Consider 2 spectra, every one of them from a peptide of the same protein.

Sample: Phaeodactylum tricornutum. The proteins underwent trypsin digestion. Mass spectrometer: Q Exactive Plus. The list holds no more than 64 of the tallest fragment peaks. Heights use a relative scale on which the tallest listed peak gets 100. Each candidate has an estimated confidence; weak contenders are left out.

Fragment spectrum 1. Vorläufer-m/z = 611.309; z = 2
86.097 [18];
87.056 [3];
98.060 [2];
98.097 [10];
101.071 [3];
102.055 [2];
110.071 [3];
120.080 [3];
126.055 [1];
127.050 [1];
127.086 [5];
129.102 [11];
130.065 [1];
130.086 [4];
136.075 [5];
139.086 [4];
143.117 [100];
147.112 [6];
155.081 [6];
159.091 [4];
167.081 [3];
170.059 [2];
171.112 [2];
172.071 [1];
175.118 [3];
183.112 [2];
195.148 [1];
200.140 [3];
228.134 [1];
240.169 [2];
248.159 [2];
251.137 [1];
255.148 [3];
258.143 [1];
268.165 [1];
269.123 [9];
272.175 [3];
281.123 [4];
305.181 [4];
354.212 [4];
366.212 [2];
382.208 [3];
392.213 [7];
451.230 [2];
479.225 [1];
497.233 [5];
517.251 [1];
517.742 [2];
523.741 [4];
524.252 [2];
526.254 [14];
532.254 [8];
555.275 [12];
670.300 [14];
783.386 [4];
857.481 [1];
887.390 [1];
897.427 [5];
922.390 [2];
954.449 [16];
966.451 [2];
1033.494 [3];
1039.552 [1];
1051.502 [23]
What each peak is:
  147.112 y1 +K
  248.159 y2 +T
  305.181 y3 +G
  392.213 y4 +S
  555.275 y5 +Y
  670.300 y6 +D
  783.386 y7 +I
  897.427 y8 +N
  954.449 y9 +G
  1051.502 y10 +P
  526.254 y10 2+
  171.112 b1 +(+57.02)-L
  268.165 b2 +P
  129.102 y1-H2O
  130.086 y1-NH3
  1033.494 y10-H2O
  517.251 y10-H2O 2+
  517.742 y10-NH3 2+
  143.117 a1
  240.169 a2
  127.086 int PG-CO
  155.081 int PG
  172.071 int GN
  200.140 int NI-CO
  228.134 int NI
  269.123 int PGN
  382.208 int PGNI
  497.233 int PGNID
  86.097 immonium L/I
  87.056 immonium N
  136.075 immonium Y
Proposed peptides:
- (+57.02)-LPGNIDYSGTK | 85%
- other | 15%

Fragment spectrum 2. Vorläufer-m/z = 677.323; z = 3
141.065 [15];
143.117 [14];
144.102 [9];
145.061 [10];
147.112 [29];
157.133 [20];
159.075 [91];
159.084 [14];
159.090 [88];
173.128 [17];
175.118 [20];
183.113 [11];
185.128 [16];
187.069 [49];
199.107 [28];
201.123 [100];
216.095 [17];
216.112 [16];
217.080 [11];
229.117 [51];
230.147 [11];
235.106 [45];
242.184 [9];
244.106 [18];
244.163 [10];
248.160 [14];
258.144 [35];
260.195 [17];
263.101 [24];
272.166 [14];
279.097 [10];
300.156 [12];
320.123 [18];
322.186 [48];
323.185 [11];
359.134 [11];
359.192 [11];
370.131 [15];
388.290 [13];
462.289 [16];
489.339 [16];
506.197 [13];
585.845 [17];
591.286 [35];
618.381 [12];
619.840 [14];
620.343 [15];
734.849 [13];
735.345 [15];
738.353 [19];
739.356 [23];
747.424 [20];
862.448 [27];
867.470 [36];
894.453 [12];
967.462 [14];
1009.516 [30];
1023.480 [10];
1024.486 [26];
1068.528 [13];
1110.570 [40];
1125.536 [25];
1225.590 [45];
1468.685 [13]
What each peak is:
  147.112 y1 +K
  260.195 y2 +L
  388.290 y3 +K
  489.339 y4 +T
  618.381 y5 +E
  747.424 y6 +E
  862.448 y7 +D
  1009.516 y8 +F
  1110.570 y9 +T
  1225.590 y10 +D
  1468.685 y12 +GW
  734.849 y12 2+
  187.069 b2 +DA
  300.156 b3 +I
  242.184 y2-H2O
  159.075 a2
  320.123 int DFG
  359.134 int GWD
  359.192 int ETK
  159.090 immonium W
  735.345 y12 2+ iso1
Proposed peptides:
- DAIDFGWDTFDEETKLK | 90%

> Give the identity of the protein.
Uncharacterized protein (PTTT1_LOCUS15334, A0A8J9T9Z0).

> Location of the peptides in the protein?
LPGNIDYSGTK (48-58), DAIDFGWDTFDEETKLK (107-123).

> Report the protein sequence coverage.
The protein has 157 residues and they cover 28 of them (18%).